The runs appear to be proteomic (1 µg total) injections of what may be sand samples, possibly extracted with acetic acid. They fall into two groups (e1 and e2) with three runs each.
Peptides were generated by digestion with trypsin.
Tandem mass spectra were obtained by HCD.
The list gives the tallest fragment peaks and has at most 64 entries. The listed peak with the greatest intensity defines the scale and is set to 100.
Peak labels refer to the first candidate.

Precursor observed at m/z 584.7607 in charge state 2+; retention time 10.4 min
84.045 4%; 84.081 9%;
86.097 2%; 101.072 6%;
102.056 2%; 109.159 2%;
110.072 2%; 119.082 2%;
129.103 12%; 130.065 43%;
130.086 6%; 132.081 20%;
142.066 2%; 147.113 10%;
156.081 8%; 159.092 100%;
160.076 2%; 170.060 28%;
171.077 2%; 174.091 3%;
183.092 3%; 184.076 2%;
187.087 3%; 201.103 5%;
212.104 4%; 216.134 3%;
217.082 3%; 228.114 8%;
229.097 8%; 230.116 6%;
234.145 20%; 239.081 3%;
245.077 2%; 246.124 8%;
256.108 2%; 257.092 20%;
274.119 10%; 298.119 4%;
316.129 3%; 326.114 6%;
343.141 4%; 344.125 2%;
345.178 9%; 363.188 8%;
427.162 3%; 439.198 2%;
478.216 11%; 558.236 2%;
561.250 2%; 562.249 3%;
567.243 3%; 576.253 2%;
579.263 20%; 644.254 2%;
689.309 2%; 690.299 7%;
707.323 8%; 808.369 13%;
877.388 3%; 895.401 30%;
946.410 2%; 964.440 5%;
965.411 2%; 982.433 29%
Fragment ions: 147.113 = y1 +K, 234.145 = y2 +S, 363.188 = y3 +E, 478.216 = y4 +D, 579.263 = y5 +T, 707.323 = y6 +Q, 808.369 = y7 +T, 895.401 = y8 +S, 982.433 = y9 +S, 274.119 = b2 +WS, 129.103 = y1-H2O, 130.086 = y1-NH3, 216.134 = y2-H2O, 345.178 = y3-H2O, 561.250 = y5-H2O, 689.309 = y6-H2O, 690.299 = y6-NH3, 877.388 = y8-H2O, 439.198 = y8-H2O^2+, 965.411 = y9-NH3, 256.108 = b2-H2O, 343.141 = b3-H2O, 246.124 = a2, 576.253 = precursor-NH3^2+, 212.104 = internal-TQ-H2O, 217.082 = internal-TD, 230.116 = internal-TQ, 245.077 = internal-DE, 84.045 = E-H2O immonium, 84.081 = K-NH3 immonium, 101.072 = Q immonium, 102.056 = E immonium, 159.092 = W immonium
ID: WSSTQTDESK
Confidence: confident, 99%
Not ruled out: none
Modifications: none
Elemental formula: C48H73N13O21
Mass error: +2.1 ppm
Bonds covered: 9 of 9
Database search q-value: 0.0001
Order not shown by the fragments: none